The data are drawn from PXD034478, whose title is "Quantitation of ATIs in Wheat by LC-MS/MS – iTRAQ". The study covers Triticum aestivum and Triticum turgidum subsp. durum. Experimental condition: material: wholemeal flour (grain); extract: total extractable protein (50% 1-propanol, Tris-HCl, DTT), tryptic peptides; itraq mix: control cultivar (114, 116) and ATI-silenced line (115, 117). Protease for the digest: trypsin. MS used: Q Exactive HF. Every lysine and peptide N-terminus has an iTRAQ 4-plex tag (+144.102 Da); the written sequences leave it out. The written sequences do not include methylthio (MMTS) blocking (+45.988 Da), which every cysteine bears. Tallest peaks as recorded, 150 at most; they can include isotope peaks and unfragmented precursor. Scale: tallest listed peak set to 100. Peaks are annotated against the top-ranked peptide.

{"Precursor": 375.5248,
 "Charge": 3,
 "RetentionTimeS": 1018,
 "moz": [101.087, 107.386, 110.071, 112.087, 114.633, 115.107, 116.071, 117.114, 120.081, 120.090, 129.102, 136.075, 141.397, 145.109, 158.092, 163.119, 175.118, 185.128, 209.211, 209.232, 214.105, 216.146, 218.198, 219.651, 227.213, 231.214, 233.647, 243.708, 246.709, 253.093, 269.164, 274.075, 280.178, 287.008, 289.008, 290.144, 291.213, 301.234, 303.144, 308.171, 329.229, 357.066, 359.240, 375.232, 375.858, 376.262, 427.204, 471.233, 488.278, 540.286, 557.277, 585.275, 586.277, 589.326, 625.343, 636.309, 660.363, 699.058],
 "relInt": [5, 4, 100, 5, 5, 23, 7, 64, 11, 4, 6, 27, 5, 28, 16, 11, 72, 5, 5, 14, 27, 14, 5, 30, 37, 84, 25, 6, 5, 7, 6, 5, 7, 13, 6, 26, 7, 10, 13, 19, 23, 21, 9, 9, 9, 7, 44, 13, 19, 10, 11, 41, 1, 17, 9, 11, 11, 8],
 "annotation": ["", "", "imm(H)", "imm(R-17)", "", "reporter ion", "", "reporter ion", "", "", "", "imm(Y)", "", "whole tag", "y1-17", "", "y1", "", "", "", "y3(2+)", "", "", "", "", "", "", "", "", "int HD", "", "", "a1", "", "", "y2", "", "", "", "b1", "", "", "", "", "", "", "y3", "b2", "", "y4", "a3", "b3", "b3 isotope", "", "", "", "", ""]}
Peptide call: YYNLHDR 99%
Mods: only the fixed ones | Formula: C48[13C]3H73N14[15N]O14 | Calculated monoisotopic mass: 1123.5532 Da | Share of listed intensity explained: 52% | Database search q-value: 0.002 | Neutral mass: 1123.553 Da | Cleavage: one end was not made by the enzyme